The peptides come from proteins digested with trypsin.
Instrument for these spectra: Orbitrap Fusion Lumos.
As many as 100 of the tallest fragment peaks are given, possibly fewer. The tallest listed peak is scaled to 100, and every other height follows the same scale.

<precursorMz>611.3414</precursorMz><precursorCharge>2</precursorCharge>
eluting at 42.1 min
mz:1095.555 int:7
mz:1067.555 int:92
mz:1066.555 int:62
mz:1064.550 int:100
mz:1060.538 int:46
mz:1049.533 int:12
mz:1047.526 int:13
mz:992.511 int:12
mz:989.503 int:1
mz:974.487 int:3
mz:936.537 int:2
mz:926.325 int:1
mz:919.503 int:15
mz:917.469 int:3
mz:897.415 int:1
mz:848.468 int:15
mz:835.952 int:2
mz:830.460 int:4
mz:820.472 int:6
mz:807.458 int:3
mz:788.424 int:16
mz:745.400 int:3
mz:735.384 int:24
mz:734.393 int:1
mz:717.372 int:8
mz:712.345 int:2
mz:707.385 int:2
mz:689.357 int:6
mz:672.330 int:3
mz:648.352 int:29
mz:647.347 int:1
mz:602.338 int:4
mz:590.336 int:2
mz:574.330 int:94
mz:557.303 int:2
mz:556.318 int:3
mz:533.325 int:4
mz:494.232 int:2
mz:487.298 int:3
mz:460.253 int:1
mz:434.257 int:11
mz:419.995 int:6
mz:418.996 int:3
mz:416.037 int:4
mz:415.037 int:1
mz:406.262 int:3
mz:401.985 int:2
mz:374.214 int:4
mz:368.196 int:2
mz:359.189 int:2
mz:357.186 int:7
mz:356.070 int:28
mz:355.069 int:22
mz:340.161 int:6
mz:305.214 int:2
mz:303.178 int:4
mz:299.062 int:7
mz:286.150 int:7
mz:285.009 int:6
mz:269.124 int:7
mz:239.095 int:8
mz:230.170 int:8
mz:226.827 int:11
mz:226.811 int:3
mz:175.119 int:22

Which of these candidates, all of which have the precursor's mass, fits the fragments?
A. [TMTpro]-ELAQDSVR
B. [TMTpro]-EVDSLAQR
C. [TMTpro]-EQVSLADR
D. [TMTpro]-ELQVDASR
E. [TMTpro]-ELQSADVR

B = [TMTpro]-EVDSLAQR. b and y ions that find a matching peak: 3 for A, 13 for B, 3 for C, 3 for D and 4 for E.

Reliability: 0.99
Identified fragments: 574.330 -> y5 | 648.352 -> b3 | 735.384 -> b4 | 175.119 -> y1 | 788.424 -> y7 | 919.503 -> b6 | 848.468 -> b5 | 434.257 -> b1 | 717.372 -> b4-18 | 286.150 -> y2-17 | 357.186 -> y3-17 | 820.472 -> a5 | 689.357 -> y6 | 374.214 -> y3 | 830.460 -> b5-18 | 602.338 -> precursor-18(2+) | 533.325 -> b2 | 303.178 -> y2 | 487.298 -> y4 | 672.330 -> y6-17 | 406.262 -> a1 | 556.318 -> y5-18 | 305.214 -> intact tag | 557.303 -> y5-17 | 707.385 -> a4